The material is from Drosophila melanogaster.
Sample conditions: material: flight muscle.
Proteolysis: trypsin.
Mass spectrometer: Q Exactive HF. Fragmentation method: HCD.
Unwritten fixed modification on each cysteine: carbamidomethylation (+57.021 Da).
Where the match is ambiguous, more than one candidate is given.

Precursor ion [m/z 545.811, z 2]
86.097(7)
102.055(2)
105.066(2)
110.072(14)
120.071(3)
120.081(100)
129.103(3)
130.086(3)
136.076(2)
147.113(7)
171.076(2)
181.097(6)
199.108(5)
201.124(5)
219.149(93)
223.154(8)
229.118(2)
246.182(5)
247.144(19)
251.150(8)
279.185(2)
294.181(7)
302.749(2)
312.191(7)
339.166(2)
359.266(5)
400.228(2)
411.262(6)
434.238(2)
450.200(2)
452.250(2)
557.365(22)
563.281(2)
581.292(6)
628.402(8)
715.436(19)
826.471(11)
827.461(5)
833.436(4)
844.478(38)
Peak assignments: y1 +K 147.113 | y2 +V 246.182 | y3 +I 359.266 | y5 +PT 557.365 | y5++ 279.185 | y6 +A 628.402 | y7 +S 715.436 | y8 +E 844.478 | b2 +FV 247.144 | y1-H2O 129.103 | y1-NH3 130.086 | y8-H2O 826.471 | a2 219.149 | PT-H2O internal 181.097 | PT internal 199.108 | VE-CO internal 201.124 | VE internal 229.118 | PTI-H2O internal 294.181 | PTI internal 312.191 | PTIV internal 411.262 | immonium L/I 86.097 | immonium E 102.055 | immonium F 120.081
Ranked matches:
1. FVESAPTIVK [confident]
Modifications: none; Chemical formula: C51H83N11O15; Protein match: GM03767p (mRpL12, Q9VSR5); Taxon: Drosophila melanogaster; Precursor neutral mass: 1089.607 Da; Residues whose order the peaks leave open: F1-V2, P6-T7